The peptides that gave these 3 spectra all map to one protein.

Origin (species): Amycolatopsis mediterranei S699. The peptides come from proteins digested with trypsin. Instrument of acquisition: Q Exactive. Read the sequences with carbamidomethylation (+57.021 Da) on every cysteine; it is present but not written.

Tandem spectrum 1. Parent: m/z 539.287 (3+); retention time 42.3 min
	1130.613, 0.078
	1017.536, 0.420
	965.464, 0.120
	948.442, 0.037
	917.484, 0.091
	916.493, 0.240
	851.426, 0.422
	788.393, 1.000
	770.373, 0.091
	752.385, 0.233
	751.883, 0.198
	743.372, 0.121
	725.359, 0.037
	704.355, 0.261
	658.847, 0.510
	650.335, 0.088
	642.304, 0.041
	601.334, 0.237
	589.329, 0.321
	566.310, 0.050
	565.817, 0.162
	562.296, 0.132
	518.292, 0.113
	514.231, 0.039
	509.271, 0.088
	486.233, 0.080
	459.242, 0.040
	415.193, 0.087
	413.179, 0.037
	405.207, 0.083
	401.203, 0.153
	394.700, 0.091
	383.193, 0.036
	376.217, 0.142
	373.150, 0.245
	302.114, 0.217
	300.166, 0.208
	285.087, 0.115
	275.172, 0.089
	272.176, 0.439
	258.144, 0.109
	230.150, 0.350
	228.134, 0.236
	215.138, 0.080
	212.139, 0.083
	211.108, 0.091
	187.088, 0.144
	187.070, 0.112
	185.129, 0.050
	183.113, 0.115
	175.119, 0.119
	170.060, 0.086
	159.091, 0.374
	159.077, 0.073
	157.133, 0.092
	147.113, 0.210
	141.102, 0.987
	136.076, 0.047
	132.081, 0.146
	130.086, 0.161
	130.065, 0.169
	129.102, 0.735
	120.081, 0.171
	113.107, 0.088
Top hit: IWDAITKPEWTQK (very high)
Ion assignments: 129.102 is y1-H2O, 130.086 is y1-NH3, 147.113 is y1, 157.133 is int. AI-CO, 159.077 is int. DA-CO, 159.091 is Imm-W, 185.129 is int. AI, 187.070 is int. DA, 212.139 is int. TK-H2O, 215.138 is int. IT, 230.150 is int. TK, 258.144 is y2-NH3, 272.176 is a2, 275.172 is y2, 300.166 is b2, 302.114 is int. WD, 373.150 is int. WDA, 376.217 is y3, 394.700 is y6++, 401.203 is int. DAIT, 413.179 is int. PEW, 415.193 is b3, 486.233 is b4, 509.271 is y8++, 514.231 is int. PEWT, 562.296 is y4, 565.817 is y9++, 601.334 is y10++, 650.335 is y11-NH3++, 658.847 is y11++, 743.372 is y12-NH3++, 751.883 is y12++, 752.385 is y12++ isotope, 770.373 is y6-H2O, 788.393 is y6, 916.493 is y7, 1017.536 is y8, 1130.613 is y9

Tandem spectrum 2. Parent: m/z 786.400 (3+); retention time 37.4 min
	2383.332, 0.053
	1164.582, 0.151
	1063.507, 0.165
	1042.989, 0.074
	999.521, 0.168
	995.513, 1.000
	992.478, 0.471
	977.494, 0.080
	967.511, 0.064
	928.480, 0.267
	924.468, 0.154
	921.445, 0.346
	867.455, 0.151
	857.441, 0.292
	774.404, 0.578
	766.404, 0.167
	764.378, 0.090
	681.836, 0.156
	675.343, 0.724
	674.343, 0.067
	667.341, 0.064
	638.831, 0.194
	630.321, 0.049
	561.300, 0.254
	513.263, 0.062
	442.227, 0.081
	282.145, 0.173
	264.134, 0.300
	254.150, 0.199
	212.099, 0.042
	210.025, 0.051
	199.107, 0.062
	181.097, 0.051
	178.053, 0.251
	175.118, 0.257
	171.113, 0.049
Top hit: LTVTHDVTGAPTTAAM(+15.99)VNGSLER (very high)
Ion assignments: 171.113 is int. PT-CO, 175.118 is y1, 181.097 is int. PT-H2O, 199.107 is int. PT, 442.227 is int. PTTAA, 561.300 is y5, 638.831 is b13-H2O++, 667.341 is b6, 674.343 is b14-H2O++, 675.343 is y6, 681.836 is y13++, 766.404 is b7, 774.404 is y7, 857.441 is y8-CH4SO, 867.455 is b8, 921.445 is y8, 924.468 is b9, 928.480 is y9-CH4SO, 977.494 is b10-H2O, 992.478 is y9, 995.513 is b10, 999.521 is y10-CH4SO, 1063.507 is y10, 1164.582 is y11

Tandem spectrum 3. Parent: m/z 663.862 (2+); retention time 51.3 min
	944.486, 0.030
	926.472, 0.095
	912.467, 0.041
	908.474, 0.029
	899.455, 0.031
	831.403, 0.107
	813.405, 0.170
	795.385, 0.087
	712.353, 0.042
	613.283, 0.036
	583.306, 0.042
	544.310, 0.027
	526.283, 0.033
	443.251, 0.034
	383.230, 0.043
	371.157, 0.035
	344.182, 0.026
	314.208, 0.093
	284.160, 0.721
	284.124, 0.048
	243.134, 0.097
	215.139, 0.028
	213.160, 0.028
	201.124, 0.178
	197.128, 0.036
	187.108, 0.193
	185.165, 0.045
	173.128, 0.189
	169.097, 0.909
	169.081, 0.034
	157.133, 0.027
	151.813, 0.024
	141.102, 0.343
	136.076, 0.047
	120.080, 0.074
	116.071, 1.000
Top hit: SLLETGETIVPAP (very high)
Ion assignments: 116.071 is y1, 169.097 is y2-H2O, 173.128 is a2, 185.165 is int. IV-CO, 187.108 is y2, 197.128 is int. VP, 201.124 is b2, 213.160 is int. IV, 215.139 is int. TI, 243.134 is int. LE, 284.160 is y3, 314.208 is b3, 344.182 is int. LET, 383.230 is y4, 443.251 is b4, 526.283 is b5-H2O, 583.306 is b6-H2O, 712.353 is b7-H2O, 813.405 is b8-H2O, 831.403 is b8, 944.486 is b9

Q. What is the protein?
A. Activator of Hsp90 ATPase homologue 1/2-like C-terminal domain-containing protein (RAM_05885, A0A9R0U6J3).

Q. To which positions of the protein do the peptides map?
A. IWDAITKPEWTQK (19-31), LTVTHDVTGAPTTAAMVNGSLER (114-136), SLLETGETIVPAP (158-170).

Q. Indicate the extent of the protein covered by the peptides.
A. 49 of its 170 residues (29%).